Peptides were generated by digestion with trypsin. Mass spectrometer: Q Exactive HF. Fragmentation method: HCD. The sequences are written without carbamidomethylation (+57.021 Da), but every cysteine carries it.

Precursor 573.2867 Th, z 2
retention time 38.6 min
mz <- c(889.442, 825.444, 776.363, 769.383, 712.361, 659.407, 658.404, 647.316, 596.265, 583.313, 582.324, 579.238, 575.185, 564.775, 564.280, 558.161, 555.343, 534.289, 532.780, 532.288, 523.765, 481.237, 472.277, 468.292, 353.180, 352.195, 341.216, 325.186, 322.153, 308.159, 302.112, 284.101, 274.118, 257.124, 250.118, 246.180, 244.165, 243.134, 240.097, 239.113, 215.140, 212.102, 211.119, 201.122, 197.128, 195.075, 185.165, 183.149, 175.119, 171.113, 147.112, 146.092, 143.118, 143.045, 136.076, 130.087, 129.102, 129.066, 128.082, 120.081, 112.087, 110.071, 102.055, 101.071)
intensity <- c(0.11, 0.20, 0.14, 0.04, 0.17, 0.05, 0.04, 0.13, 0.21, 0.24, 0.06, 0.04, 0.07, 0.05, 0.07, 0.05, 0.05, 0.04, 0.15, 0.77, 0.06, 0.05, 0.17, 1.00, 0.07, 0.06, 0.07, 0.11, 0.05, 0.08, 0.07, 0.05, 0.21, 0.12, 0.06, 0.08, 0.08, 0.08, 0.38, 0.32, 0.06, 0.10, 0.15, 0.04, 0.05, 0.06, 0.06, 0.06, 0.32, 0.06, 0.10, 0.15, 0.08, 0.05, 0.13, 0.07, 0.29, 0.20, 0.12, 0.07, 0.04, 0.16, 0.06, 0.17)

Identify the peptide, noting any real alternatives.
{"QQIEDPIM[Oxidation]R": "99%"}

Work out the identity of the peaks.
175.119 (y1+) | 322.153 (y2+) | 532.288 (y4+) | 647.316 (y5+) | 776.363 (y6+) | 889.442 (y7+) | 257.124 (b2+) | 468.292 (y4-CH4SO+) | 712.361 (y6-CH4SO+) | 825.444 (y7-CH4SO+) | 239.113 (b2-H2O+) | 240.097 (b2-NH3+) | 352.195 (b3-H2O+) | 353.180 (b3-NH3+) | 481.237 (b4-H2O+) | 596.265 (b5-H2O+) | 101.071 (a1+) | 564.280 (precursor-H2O++) | 564.775 (precursor-NH3++) | 102.055 (E immonium) | 112.087 (R-NH3 immonium)